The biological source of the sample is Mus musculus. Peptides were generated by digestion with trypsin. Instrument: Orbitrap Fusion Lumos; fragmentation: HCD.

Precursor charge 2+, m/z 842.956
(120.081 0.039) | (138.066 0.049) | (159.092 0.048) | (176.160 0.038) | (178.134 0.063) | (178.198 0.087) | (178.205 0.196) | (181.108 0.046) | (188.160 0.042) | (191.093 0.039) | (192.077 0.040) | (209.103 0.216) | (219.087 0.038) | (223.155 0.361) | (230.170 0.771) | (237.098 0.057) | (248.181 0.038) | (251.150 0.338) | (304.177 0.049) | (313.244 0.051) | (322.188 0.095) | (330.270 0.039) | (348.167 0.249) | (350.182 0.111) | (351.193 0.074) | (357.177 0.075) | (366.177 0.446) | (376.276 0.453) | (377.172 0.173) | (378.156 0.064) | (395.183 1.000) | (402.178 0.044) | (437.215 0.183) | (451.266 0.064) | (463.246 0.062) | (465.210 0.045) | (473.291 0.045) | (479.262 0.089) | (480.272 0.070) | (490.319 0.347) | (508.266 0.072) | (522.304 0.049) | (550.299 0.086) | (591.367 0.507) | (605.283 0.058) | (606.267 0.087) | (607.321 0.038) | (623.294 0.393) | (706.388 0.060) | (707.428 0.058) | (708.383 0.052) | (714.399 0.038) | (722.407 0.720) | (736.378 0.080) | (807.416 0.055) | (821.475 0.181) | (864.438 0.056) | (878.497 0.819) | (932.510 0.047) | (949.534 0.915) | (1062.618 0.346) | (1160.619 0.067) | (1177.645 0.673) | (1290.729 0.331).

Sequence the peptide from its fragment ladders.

The neutral mass of the precursor (m/z 842.956, 2+) is 1683.897 Da.

From the C-terminus, the y series, with water plus one proton (19.018) as its origin:
y1 376.276: +357.258 = K(+229.16)
y2 490.319: +114.043 = N
y3 591.367: +101.048 = T
y4 722.407: +131.040 = M
y5 821.475: +99.068 = V
y6 878.497: +57.022 = G
y7 949.534: +71.037 = A
y8 1062.618: +113.084 = L/I
y9 1177.645: +115.027 = D
y10 1290.729: +113.084 = L/I
From the last y ion to the whole peptide (MH+): 394.18 = a gap of unknown composition

The b series is read from the N-terminus and starts from a proton (1.007):
b? 395.183: +394.176 = a gap of unknown composition
b? 508.266: +113.083 = L/I
b? 623.294: +115.028 = D
b? 736.378: +113.084 = L/I
b? 807.416: +71.038 = A
b? 864.438: +57.022 = G

The steps fix [394.176 Da]LDLAGVMTNK(tmt), where a mass stands for residues that they leave open. I and L are not distinguished.

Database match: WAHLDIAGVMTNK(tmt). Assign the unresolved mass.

- WAH: calculated 394.175, observed 394.176
Its calculated mass is 1683.897 Da, and the precursor gives 1683.897.

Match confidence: 0.99
Peak identities:
- W immonium, 159.092
- internal AH-CO, 181.108
- internal AH, 209.103
- internal HL-CO, 223.155
- whole tag, 230.170
- internal HL, 251.150
- internal AHL, 322.188
- internal DIAG, 357.177
- internal HLD, 366.177
- y(1)+, 376.276
- b(3)-H2O+, 377.172
- b(3)+, 395.183
- internal AHLD, 437.215
- y(2)-NH3+, 473.291
- internal HLDI, 479.262
- a(4)+, 480.272
- y(2)+, 490.319
- b(4)+, 508.266
- y(3)+, 591.367
- b(5)-H2O+, 605.283
- b(5)+, 623.294
- a(6)+, 708.383
- y(11)++, 714.399
- y(4)+, 722.407
- b(6)+, 736.378
- b(7)+, 807.416
- y(5)+, 821.475
- b(8)+, 864.438
- y(6)+, 878.497
- y(7)-NH3+, 932.510
- y(7)+, 949.534
- y(8)+, 1062.618
- y(9)-NH3+, 1160.619
- y(9)+, 1177.645
- y(10)+, 1290.729